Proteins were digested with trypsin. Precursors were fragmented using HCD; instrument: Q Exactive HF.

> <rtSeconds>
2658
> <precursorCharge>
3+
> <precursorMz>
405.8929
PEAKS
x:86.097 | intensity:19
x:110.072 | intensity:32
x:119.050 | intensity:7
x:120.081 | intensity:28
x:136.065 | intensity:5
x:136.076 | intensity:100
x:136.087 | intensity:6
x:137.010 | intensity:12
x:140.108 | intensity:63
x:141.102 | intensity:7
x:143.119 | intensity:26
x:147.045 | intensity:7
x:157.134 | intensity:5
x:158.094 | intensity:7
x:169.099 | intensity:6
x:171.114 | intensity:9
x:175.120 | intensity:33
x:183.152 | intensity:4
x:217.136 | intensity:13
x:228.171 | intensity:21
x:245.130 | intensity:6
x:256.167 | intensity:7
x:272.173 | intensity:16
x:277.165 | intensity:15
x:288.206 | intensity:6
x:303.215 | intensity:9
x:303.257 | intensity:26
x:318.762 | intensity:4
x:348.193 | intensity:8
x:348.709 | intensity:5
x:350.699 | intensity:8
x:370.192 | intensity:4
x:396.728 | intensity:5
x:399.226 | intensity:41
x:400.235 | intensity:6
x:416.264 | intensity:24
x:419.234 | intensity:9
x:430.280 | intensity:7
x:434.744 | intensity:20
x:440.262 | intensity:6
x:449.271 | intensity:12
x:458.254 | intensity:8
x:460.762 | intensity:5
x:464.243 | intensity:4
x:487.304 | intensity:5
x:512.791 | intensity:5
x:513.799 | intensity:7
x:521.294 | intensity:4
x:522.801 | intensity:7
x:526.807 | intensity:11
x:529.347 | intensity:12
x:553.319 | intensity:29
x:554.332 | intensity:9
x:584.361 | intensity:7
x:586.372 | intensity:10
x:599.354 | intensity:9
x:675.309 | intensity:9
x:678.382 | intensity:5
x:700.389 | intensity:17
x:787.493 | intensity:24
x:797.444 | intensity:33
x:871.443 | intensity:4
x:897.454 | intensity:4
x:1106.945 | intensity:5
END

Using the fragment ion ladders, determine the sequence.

Precursor: m/z 405.8929; charge: 3+; neutral mass: 1214.657 Da.

The y-ion series, read from the C-terminus, with a start of 19.018 (water plus a proton):
y1 175.120: +156.102 = R
y2 288.206: +113.086 = L/I
y3 416.264: +128.058 = Q
y4 553.319: +137.055 = H
y5 700.389: +147.070 = F
y6 797.444: +97.055 = P
Whole peptide (MH+) minus the last y ion: 418.22 = an open gap

b-ion ladder, read starting at the N-terminus, from a single proton (1.007):
b? 348.193: +347.186 = an open gap
b? 419.234: +71.041 = A

What the steps support is [347.186]APFHQLR; they leave the rest open. Mass does not tell L from I, so L stands for either.

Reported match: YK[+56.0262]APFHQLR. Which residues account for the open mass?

347.186: YK[+56.0262], 347.185 by calculation
The peptide's calculated mass is 1214.656 Da.

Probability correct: 0.90
Assigned peaks: 86.097 imm(L/I), 110.072 imm(H), 120.081 imm(F), 136.076 imm(Y), 141.102 int(AP-CO), 158.094 y1-NH3, 169.099 int(AP), 175.120 y1, 217.136 int(PF-CO), 228.171 int(K[+56.0262]A-CO), 245.130 int(PF), 256.167 int(K[+56.0262]A), 277.165 y4^2, 288.206 y2, 348.193 b2, 350.699 y5^2, 399.226 y6^2, 416.264 y3, 419.234 b3, 434.744 y7^2, 526.807 y8^2, 553.319 y4, 700.389 y5, 797.444 y6